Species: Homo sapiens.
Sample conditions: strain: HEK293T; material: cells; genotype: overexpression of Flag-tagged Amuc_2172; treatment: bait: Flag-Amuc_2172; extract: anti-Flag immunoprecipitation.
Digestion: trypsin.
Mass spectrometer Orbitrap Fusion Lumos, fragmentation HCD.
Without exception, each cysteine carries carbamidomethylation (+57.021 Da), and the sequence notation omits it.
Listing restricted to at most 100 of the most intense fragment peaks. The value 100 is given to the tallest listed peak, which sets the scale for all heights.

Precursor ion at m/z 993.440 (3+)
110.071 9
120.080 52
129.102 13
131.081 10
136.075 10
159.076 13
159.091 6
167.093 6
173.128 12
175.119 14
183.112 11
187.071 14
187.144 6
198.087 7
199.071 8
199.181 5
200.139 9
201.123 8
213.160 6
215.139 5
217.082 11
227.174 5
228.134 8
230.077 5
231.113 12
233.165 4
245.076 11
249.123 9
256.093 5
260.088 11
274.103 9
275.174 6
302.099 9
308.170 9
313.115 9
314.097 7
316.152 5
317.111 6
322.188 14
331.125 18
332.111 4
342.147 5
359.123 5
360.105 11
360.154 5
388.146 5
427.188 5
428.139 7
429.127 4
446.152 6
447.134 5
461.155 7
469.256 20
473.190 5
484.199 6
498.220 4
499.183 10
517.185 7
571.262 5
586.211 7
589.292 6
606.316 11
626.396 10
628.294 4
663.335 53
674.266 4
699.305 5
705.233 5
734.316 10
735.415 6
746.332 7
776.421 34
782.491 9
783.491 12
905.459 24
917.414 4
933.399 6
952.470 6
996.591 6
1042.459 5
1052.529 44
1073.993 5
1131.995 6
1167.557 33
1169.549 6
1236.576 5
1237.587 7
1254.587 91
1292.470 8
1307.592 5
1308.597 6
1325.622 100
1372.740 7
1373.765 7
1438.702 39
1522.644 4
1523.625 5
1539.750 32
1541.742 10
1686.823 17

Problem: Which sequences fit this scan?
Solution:
1) ASGDGESLDEDSEFTLASDFEIGHFFR (0.99)

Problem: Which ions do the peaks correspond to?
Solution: y11 at 1325.622, y10 at 1254.587, y5 at 663.335, immonium F at 120.080, y8 at 1052.529, y12 at 1438.702, y6 at 776.421, y9 at 1167.557, y13 at 1539.750, y7 at 905.459, y3 at 469.256, b4 at 331.125, y14 at 1686.823, y1 at 175.119, GE internal at 187.071, y2 at 322.188, b2 at 159.076, FT-H2O internal at 231.113, SL-CO internal at 173.128, SGD internal at 260.088, DED internal at 360.105, y4 at 606.316, ES internal at 217.082, DE internal at 245.076, SL-H2O internal at 183.112, a2 at 131.081, b6-H2O at 499.183, immonium H at 110.071, IGH internal at 308.170, b4-H2O at 313.115, FT internal at 249.123, DGE internal at 302.099, GES internal at 274.103, b13 at 1292.470, SL internal at 201.123, ES-H2O internal at 199.071, b6 at 517.185, EDS-H2O internal at 314.097, b3-H2O at 198.087, b7-H2O at 586.211, y10-H2O M+1 at 1237.587, SGDG internal at 317.111, y4-NH3 at 589.292, TL-CO internal at 187.144, y11-NH3 at 1308.597, DEDS internal at 447.134, GDG internal at 230.077, GES-H2O internal at 256.093, y10-H2O at 1236.576, b5 at 388.146, y18++ at 1073.993, TL internal at 215.139, LDED internal at 473.190, SLD internal at 316.152, EDS internal at 332.111

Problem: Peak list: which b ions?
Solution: b2, b4, b5, b6 and b13.

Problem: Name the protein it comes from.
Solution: Nucleosome assembly protein 1-like 4 (NAP1L4, Q99733), residues 298 to 324.

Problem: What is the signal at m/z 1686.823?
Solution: For m/z 1686.823, the assignment is y14: the last 14 residues (FTLASDFEIGHFFR), charge 1+.

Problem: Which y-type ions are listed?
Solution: y1, y2, y3, y4, y5, y6, y7, y8, y9, y10, y11, y12, y13, y14 and y18.